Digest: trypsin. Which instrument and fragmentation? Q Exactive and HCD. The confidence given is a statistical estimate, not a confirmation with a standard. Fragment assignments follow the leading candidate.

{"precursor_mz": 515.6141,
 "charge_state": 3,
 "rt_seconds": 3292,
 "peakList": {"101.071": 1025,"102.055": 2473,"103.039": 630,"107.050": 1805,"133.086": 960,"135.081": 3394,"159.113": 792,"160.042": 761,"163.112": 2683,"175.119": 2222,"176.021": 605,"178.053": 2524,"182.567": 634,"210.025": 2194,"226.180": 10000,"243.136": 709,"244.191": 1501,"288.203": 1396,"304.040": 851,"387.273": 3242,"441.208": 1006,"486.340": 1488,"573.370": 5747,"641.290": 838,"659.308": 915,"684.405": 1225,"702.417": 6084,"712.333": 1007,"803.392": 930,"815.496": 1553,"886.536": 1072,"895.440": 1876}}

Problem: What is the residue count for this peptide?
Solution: 15 residues.

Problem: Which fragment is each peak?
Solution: y6 = 702.417 | y5 = 573.370 | y3 = 387.273 | immonium E = 102.055 | y1 = 175.119 | y7 = 815.496 | y4 = 486.340 | y2 = 288.203 | y6-H2O = 684.405 | y8 = 886.536 | immonium Q = 101.071 | b8-H2O = 712.333 | b5-H2O = 441.208 | b7 = 659.308 | b7-H2O = 641.290 | int. LE = 243.136

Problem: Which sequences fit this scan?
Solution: ASQTAAEALESVVLR [99%]

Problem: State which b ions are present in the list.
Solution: b7.